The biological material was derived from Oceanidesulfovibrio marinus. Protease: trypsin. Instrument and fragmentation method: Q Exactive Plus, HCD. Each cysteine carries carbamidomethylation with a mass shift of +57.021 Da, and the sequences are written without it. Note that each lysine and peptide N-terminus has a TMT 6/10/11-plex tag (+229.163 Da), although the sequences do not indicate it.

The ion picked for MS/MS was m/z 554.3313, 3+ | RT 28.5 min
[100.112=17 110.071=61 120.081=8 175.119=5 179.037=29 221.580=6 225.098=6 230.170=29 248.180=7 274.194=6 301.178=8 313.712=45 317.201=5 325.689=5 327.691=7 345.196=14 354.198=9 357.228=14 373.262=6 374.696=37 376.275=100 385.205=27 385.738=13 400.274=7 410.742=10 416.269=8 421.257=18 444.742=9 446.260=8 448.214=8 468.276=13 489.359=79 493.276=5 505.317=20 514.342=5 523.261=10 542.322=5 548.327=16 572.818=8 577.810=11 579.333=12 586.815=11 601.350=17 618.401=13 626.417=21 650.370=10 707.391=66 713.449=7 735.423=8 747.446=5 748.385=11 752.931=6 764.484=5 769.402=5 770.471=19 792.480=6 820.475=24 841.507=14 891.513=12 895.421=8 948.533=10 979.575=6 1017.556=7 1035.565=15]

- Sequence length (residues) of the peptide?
  Peptide length = 12 residues.

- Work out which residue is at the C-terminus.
  K, that is, lysine.

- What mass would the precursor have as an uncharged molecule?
  1659.972 Da, the result of (m/z minus 1.00728) times 3.

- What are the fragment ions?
  376.28 y1 +K; 489.36 y2 +I; 626.42 y3 +H; 313.71 y3^2; 713.45 y4 +S; 357.23 y4^2; 770.47 y5 +G; 385.74 y5^2; 841.51 y6 +A; 421.26 y6^2; 317.20 b1 +S; 416.27 b2 +V; 579.33 b3 +Y; 650.37 b4 +A; 707.39 b5 +G; 820.48 b6 +I; 891.51 b7 +A; 948.53 b8 +G; 1035.57 b9 +S; 586.82 b10^2 +H; 1017.56 b9-H2O; 577.81 b10-H2O^2; 792.48 a6; 548.33 precursor-H2O^3; 225.10 int. SH; 110.07 immonium H; 230.17 cleaved tag

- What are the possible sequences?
  SVYAGIAGSHIK
Estimated confidence: secure, 99%
Next best: none close